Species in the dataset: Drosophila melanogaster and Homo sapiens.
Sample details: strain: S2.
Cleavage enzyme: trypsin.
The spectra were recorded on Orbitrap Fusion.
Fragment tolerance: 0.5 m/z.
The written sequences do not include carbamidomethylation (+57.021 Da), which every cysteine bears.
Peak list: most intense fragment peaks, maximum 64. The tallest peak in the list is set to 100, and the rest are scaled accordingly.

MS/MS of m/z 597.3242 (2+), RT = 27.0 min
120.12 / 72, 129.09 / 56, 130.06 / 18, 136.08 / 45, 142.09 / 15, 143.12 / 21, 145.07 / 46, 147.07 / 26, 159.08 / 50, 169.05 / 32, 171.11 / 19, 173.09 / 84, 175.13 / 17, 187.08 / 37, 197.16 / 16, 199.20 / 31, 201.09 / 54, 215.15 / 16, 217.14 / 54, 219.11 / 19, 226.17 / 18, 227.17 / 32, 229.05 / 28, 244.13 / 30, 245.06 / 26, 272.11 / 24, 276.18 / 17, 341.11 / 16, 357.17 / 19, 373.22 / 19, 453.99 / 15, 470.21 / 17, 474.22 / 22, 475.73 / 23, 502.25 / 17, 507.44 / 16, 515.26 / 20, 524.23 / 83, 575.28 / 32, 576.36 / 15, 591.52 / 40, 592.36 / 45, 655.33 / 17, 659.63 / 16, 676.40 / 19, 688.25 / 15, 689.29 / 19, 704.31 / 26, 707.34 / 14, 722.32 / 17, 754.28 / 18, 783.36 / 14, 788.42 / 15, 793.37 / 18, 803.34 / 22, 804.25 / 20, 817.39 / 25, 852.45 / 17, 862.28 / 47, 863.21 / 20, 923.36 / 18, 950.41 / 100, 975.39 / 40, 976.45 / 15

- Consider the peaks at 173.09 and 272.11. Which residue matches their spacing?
  The gap amounts to 99.02; the matching residue is valine (V) at residue mass 99.07.

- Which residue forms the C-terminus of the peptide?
  Serine, written S.

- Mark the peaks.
  219.11 is y2 +LS; 575.28 is y5 +KDI; 722.32 is y6 +F; 793.37 is y7 +A; 173.09 is b2 +TA; 272.11 is b3 +V; 862.28 is b8; 975.39 is b9 +I; 704.31 is y6-H2O; 145.07 is a2; 244.13 is a3; 373.22 is a4; 120.12 is F immonium; 576.36 is y5 iso1; 863.21 is b8 iso1; 976.45 is b9 iso1

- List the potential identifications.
  TAVEAFKDILS [confident, 99%]

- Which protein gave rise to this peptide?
  RH42110p (Dmel\CG11123, Q7JX95, Drosophila melanogaster), residues 655 to 665.

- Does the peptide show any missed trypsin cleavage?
  Number missed: 1, directly after K7.